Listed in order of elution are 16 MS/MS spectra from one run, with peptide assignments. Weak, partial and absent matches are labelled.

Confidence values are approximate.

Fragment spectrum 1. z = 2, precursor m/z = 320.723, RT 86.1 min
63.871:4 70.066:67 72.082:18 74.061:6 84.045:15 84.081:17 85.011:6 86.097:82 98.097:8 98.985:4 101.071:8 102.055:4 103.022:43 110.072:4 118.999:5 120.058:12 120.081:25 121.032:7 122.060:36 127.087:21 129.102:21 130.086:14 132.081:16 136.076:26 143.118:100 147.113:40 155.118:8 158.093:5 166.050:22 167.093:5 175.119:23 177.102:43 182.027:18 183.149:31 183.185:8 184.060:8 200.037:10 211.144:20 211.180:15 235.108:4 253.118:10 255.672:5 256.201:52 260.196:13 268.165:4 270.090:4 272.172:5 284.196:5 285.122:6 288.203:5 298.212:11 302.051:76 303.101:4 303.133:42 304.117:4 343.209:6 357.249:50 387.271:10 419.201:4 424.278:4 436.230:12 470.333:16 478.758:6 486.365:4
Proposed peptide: no peptide assigned

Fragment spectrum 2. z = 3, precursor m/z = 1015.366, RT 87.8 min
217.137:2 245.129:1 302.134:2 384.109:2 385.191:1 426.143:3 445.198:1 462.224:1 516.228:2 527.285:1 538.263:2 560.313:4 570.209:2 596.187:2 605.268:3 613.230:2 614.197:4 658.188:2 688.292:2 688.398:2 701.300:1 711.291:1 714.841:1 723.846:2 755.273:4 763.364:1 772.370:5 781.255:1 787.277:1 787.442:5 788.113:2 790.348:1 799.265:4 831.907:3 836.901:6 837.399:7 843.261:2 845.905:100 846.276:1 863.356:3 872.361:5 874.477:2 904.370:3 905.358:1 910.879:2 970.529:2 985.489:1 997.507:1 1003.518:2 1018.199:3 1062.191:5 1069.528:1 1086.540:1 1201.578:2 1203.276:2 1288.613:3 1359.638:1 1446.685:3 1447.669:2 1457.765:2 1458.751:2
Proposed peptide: not identified

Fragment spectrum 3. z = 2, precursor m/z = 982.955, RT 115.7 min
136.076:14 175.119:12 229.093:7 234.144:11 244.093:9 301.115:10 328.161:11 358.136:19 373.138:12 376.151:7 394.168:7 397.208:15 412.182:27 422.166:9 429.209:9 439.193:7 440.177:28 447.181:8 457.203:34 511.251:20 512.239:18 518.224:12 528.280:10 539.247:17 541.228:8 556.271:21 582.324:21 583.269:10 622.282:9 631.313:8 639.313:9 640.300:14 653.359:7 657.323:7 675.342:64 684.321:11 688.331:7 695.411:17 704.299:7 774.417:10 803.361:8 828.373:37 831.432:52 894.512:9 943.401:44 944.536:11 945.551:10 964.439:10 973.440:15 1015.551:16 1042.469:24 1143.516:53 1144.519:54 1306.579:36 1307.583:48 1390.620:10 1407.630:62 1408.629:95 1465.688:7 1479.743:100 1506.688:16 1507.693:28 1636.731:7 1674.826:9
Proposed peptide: unidentified

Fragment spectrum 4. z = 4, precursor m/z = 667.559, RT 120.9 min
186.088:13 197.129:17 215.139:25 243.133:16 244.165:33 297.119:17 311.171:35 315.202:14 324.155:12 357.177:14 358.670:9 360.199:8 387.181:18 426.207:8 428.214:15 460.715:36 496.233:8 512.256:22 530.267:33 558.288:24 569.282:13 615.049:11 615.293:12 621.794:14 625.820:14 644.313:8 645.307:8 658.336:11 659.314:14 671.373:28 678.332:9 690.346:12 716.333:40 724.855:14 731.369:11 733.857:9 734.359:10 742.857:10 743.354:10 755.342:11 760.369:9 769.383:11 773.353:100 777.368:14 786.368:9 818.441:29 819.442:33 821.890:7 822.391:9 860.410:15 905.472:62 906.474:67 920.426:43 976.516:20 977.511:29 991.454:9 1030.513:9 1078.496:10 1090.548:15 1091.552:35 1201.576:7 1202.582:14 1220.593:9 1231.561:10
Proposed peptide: unknown

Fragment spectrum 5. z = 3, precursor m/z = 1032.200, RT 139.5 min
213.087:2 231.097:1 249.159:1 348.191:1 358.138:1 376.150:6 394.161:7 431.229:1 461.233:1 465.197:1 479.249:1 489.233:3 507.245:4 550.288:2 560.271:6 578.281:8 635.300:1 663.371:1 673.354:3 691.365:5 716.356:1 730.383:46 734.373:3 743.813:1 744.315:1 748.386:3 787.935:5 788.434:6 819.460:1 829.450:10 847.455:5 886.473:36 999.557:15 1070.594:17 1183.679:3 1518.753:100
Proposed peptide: no confident match

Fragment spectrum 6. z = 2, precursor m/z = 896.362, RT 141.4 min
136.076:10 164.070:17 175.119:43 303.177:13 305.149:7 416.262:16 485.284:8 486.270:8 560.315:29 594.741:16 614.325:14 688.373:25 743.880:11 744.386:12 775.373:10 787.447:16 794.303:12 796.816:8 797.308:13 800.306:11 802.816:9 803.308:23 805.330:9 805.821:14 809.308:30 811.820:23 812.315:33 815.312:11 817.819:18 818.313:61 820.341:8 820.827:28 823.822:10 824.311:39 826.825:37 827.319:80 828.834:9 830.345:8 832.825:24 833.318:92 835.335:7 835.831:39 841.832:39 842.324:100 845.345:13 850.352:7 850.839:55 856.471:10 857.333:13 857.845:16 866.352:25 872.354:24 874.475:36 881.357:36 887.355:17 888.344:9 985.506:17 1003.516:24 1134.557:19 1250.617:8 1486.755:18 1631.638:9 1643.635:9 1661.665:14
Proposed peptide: no peptide assigned

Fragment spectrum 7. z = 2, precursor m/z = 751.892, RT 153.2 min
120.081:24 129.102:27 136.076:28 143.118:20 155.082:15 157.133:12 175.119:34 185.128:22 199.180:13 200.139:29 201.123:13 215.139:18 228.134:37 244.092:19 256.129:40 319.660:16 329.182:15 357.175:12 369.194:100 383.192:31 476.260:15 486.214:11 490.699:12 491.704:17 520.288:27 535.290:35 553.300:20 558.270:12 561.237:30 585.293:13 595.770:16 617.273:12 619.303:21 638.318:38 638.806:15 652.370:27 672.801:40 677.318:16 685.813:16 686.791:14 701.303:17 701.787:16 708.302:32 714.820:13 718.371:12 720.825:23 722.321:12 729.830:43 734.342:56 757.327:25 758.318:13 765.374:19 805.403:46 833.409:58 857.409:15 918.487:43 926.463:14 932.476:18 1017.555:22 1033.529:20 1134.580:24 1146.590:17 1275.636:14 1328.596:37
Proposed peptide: no confident match

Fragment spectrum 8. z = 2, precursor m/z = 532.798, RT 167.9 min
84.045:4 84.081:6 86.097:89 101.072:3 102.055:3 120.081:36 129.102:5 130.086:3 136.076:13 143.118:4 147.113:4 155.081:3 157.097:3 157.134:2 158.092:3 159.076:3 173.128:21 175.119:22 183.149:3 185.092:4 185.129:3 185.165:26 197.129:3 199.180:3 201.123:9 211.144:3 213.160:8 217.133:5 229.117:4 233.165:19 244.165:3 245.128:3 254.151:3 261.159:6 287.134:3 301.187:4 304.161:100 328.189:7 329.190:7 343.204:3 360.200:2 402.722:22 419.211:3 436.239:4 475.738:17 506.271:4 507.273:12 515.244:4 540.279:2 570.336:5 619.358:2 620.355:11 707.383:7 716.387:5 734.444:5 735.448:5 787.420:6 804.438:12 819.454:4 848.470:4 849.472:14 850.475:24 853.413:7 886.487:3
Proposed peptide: LFPSLFQGR
ID confidence: 0.90
Modifications: none
Peak annotations: 175.119 -> y1, 360.200 -> y3, 507.273 -> y4, 620.355 -> y5, 707.383 -> y6, 804.438 -> y7, 402.722 -> y7^2, 261.159 -> b2, 158.092 -> y1-NH3, 787.420 -> y7-NH3, 233.165 -> a2, 84.045 -> immonium Q-NH3, 86.097 -> immonium L/I, 101.072 -> immonium Q, 120.081 -> immonium F

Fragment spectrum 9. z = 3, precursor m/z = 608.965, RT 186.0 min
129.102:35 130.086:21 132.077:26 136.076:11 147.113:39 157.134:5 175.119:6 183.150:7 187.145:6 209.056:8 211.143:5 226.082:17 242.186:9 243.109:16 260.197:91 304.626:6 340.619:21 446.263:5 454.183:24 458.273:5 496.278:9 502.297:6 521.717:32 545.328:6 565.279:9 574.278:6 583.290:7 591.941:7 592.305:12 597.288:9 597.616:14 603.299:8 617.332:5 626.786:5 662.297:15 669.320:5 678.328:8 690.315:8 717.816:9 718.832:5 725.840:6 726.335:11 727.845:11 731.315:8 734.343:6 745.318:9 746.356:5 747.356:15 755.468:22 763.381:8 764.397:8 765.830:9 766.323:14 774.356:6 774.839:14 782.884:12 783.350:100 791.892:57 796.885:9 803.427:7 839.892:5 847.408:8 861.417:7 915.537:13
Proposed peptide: no peptide assigned

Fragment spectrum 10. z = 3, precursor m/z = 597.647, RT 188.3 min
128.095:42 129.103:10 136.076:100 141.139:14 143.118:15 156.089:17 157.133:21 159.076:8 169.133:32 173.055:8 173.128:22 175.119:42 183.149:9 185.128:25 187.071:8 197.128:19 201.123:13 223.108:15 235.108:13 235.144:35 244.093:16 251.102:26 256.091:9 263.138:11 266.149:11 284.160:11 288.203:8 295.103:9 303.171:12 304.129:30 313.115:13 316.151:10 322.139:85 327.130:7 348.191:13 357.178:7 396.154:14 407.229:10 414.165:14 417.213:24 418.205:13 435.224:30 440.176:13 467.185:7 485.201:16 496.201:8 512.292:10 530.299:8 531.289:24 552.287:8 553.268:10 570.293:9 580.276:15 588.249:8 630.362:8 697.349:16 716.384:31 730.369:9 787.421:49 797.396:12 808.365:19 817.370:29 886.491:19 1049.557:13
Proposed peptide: not identified

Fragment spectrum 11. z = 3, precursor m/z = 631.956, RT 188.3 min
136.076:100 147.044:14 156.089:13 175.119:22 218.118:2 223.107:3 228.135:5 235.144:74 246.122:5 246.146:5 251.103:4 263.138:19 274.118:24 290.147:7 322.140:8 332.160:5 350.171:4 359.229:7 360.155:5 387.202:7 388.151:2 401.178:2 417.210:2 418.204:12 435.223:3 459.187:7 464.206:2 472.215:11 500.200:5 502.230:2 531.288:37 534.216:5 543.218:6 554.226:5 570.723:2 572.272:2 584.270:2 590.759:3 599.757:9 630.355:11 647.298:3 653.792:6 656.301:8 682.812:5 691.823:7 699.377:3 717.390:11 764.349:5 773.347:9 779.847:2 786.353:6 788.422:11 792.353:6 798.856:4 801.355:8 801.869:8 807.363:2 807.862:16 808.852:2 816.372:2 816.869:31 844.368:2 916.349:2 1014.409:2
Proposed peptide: unassigned

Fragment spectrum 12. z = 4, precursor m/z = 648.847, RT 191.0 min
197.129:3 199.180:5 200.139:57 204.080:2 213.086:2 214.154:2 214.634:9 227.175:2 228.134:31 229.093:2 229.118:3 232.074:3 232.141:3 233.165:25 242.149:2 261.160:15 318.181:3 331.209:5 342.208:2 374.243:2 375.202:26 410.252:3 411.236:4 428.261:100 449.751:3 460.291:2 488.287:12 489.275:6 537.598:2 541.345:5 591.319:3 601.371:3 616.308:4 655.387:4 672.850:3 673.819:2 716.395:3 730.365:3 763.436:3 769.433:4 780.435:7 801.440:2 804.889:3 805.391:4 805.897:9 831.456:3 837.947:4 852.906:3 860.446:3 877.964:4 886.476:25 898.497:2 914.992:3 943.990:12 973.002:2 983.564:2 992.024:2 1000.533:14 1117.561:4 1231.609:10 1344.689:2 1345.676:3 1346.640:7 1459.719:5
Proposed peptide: unassigned

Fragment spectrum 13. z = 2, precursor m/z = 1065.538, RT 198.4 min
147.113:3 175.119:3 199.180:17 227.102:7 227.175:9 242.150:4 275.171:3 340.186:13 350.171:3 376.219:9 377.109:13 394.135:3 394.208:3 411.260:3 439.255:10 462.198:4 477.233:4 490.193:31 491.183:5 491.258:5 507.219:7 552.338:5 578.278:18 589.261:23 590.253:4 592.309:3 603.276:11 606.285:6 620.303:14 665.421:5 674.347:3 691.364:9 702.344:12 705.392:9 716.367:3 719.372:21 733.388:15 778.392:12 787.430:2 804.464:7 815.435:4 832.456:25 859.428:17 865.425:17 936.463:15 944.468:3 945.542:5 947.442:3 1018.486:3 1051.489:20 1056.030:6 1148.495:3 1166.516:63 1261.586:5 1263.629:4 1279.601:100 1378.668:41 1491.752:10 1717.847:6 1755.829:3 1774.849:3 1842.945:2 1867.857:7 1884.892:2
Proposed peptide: unassigned

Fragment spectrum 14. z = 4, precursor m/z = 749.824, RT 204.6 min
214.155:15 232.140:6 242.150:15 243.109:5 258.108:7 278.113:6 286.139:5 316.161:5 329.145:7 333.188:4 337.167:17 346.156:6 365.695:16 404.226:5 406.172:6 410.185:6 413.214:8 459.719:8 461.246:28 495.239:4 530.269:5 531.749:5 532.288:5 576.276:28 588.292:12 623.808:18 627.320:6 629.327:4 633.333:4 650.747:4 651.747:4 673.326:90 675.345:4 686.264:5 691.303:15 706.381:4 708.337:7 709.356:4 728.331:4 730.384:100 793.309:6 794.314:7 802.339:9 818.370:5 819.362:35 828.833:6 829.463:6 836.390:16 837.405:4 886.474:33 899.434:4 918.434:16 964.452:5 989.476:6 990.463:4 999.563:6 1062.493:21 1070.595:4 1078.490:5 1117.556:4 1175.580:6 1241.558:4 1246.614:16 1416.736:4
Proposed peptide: no confident match

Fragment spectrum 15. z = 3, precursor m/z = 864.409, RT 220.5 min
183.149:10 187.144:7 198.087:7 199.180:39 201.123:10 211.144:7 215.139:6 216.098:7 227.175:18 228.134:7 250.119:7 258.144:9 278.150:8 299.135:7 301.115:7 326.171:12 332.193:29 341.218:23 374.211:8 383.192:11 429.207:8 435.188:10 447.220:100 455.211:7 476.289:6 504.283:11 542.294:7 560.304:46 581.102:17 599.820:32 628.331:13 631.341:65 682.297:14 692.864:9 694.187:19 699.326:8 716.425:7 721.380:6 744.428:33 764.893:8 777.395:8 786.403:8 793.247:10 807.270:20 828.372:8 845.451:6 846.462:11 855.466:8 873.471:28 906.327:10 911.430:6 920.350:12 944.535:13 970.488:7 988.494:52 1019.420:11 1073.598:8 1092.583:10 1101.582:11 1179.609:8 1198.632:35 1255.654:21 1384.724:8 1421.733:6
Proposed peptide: no peptide assigned

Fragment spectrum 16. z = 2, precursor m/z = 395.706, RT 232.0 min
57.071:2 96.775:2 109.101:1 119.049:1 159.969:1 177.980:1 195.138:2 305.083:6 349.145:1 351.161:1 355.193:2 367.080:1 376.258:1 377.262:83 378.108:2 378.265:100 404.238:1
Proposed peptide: none found

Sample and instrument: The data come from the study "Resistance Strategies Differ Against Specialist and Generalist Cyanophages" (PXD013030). Sample conditions: organism: Synechococcus; treatment: cyanophage infection. Cleaved with trypsin. Instrument used: Q Exactive. Fragmentation used: HCD.